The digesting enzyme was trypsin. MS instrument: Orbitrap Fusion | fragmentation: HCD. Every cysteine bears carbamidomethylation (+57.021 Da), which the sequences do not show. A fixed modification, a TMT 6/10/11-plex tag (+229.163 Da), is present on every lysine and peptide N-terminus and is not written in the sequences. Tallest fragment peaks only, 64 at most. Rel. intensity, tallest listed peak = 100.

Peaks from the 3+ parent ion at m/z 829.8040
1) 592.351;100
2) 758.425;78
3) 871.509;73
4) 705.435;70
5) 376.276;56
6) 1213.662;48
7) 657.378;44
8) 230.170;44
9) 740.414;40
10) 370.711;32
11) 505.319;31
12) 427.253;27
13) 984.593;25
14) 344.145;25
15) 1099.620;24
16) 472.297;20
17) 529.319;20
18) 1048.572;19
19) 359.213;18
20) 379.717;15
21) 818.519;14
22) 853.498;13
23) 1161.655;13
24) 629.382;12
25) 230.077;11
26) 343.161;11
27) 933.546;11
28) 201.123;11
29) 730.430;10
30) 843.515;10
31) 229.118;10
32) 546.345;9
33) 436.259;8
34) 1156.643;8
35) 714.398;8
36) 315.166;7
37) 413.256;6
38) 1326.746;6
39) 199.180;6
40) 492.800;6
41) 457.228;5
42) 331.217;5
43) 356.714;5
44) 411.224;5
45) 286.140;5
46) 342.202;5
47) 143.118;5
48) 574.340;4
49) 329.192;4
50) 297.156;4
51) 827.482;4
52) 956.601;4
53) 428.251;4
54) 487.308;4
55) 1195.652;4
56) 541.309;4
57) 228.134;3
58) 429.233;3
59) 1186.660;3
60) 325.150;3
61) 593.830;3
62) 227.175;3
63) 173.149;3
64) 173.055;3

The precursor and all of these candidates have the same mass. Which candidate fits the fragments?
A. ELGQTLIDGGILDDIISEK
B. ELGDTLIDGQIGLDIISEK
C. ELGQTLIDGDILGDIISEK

Which one? A, ELGQTLIDGGILDDIISEK.

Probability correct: 99%
Peak annotations:
DG internal: 173.055
LI-CO internal: 199.180
IS internal: 201.123
LI internal: 227.175
GGI internal: 228.134
ID internal: 229.118
DGG internal: 230.077
intact tag: 230.170
IDG internal: 286.140
a1: 331.217
LID internal: 342.202
IDGG internal: 343.161
LDD internal: 344.145
b1: 359.213
y1: 376.276
DIIS internal: 429.233
ILDD internal: 457.228
b2: 472.297
y2-H2O: 487.308
y2: 505.319
b3: 529.319
y3-H2O: 574.340
y3: 592.351
a4: 629.382
b4: 657.378
y4: 705.435
a5: 730.430
b5-H2O: 740.414
b5: 758.425
y5: 818.519
a6: 843.515
b6-H2O: 853.498
b6: 871.509
y6: 933.546
a7: 956.601
b7: 984.593
y7: 1048.572
b8: 1099.620
b9: 1156.643
y8: 1161.655
b10-H2O: 1195.652
b10: 1213.662
b11: 1326.746